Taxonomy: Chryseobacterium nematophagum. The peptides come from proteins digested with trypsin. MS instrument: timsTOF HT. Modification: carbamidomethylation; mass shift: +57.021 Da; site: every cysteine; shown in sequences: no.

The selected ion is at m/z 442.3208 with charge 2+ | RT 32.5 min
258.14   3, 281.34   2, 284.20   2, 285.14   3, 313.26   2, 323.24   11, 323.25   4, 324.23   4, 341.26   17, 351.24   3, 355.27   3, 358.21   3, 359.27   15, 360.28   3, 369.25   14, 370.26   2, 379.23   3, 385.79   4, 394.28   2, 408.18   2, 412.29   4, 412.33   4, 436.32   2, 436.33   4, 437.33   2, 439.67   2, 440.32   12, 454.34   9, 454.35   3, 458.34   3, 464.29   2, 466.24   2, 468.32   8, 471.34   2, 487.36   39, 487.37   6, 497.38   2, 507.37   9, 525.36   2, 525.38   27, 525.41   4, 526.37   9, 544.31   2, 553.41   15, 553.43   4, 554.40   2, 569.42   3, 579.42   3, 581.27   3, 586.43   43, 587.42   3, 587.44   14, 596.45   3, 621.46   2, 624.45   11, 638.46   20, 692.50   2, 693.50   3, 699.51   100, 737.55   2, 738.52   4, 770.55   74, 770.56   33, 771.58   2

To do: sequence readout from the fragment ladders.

From precursor m/z 442.3208 and charge 2+, the neutral mass comes to 882.627 Da.

The y ladder begins at 19.018 (water plus a proton) and is read from the C-terminus:
y(n) 359.27: +340.25 = unidentified residues
y(n) 487.36: +128.09 = K
y(n) 586.43: +99.07 = V
y(n) 699.51: +113.08 = L/I
y(n) 770.55: +71.04 = A
From the final y ion to the whole peptide (MH+): 113.08 = L/I

b series, read from the N-terminus, starting from a proton (1.007):
b(n) 525.38: +524.37 = unidentified residues
b(n) 638.46: +113.08 = L/I
Delta mass, final b ion to full peptide (MH+ minus water): 227.16 = a gap consistent with K + V

These steps get as far as LALVKL<227.16>, leaving the gaps open. L is written for L/I.

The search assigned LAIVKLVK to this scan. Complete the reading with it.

Gap 227.16 -> VK (227.163)
Calculated mass 882.627 Da; observed 882.627 Da.

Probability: 99%
Explained peaks: internal-AIV (284.20) | y3-H2O (341.26) | y3 (359.27) | internal-AIVK (412.29) | internal-VKLV (440.32) | internal-IVKL (454.34) | y4 (487.36) | a5 (497.38) | b5-H2O (507.37) | b5 (525.38) | y5 (586.43) | b6 (638.46) | y6 (699.51) | y7 (770.55)